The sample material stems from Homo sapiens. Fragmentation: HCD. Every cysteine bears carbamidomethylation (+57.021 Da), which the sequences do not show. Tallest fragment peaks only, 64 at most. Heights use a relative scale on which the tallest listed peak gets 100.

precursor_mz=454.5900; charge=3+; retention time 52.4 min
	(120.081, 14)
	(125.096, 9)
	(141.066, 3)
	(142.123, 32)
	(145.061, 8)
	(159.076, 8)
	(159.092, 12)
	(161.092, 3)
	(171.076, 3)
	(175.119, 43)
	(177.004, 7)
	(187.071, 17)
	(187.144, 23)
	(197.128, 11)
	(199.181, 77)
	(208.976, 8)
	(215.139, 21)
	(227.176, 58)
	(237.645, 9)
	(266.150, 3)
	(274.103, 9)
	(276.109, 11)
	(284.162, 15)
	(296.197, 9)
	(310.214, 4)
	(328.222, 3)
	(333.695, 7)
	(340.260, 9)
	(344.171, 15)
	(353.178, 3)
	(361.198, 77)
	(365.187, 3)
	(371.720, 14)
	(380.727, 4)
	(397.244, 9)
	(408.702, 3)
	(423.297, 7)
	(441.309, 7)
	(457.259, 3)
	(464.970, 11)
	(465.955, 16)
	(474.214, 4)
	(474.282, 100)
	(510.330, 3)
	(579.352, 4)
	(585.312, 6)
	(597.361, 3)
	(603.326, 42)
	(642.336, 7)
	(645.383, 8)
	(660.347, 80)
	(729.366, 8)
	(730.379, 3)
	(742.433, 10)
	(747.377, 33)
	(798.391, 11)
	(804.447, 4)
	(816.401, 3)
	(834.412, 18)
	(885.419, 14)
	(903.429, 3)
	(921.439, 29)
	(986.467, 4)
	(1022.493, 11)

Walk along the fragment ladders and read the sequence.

The neutral mass of the precursor (m/z 454.5900, 3+) is 1360.748 Da.

Starting from water plus a proton (19.018), the y series reads from the C-terminus:
y1 175.119: +156.101 = R
y2 361.198: +186.079 = W
y3 474.282: +113.084 = L/I
y4 603.326: +129.044 = E
y5 660.347: +57.021 = G
y6 747.377: +87.030 = S
y7 834.412: +87.035 = S
y8 921.439: +87.027 = S
y9 1022.493: +101.054 = T
From the final y ion to the full peptide (MH+): 339.26 = unidentified residues

The b ladder begins at 1.007 (a proton) and is read from the N-terminus:
b2 227.176: +226.169 = maybe L/I + L/I
b3 340.260: +113.084 = L/I
b4 441.309: +101.049 = T

Together the steps give <226.169>LTSSSGELWR, with each open stretch written as its mass. L = Leu or Ile.

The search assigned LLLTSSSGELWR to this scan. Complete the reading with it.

- LL: calculated 226.168, observed 226.169
Its calculated mass is 1360.735 Da, and the precursor gives 1360.748.

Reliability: strong
What each peak is:
145.061: internal SG
159.076: internal GE-CO
159.092: imm(W)
175.119: y1
187.071: internal GE
187.144: internal LT-CO
197.128: internal LT-H2O
199.181: a2
215.139: internal LT
227.176: b2
237.645: y3^2
274.103: internal SGE
310.214: internal LLT-H2O
328.222: internal LLT
340.260: b3
344.171: y2-NH3
361.198: y2
365.187: y6-H2O^2
408.702: y7-H2O^2
423.297: b4-H2O
441.309: b4
457.259: y3-NH3
474.282: y3
510.330: b5-H2O
585.312: y4-H2O
597.361: b6-H2O
603.326: y4
642.336: y5-H2O
660.347: y5
729.366: y6-H2O
747.377: y6
816.401: y7-H2O
834.412: y7
903.429: y8-H2O
921.439: y8
1022.493: y9